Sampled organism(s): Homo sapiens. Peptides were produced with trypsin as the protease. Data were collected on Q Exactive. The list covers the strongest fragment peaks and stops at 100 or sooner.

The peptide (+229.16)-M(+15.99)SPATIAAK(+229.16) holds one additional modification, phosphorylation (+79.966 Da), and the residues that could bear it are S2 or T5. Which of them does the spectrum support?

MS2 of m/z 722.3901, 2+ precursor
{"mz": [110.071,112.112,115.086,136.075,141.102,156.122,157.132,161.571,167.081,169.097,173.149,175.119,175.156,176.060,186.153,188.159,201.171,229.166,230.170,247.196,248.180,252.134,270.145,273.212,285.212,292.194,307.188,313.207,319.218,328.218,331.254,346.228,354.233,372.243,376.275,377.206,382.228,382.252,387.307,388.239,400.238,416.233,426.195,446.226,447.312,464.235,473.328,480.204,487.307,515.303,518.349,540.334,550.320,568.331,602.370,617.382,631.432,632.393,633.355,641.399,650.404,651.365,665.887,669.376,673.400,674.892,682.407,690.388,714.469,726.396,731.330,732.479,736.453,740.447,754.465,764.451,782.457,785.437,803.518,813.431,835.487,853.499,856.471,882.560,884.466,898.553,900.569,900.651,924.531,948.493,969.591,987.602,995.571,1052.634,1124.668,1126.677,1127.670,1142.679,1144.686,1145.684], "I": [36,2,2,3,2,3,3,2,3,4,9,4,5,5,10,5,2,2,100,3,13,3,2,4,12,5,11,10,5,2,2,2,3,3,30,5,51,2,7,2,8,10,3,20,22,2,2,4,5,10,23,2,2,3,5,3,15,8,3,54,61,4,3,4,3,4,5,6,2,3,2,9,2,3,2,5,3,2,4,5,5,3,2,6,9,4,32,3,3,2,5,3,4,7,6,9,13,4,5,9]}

The site is S2: (+229.16)-M(+15.99)S(+79.97)PATIAAK(+229.16). ion(s): y5 at 732.479, y6 at 803.518 and y7 at 900.569 | fits: S2 | does not fit: T5.

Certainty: almost certain, 99%
Identified fragments:
  376.275 y1 +K(+229.16)
  447.312 y2 +A
  518.349 y3 +A
  631.432 y4 +I
  732.479 y5 +T
  803.518 y6 +A
  900.569 y7 +P
  377.206 b1 +(+229.16)-M(+15.99)
  714.469 y5-H2O
  882.560 y7-H2O
  969.591 y8-H3PO4
  446.226 b2-H3PO4
  480.204 b2-CH4SO
  673.400 parent-H3PO4(2+)
  690.388 parent-CH4SO(2+)
  252.134 internal-PAT-H2O
  270.145 internal-PAT
  230.170 whole tag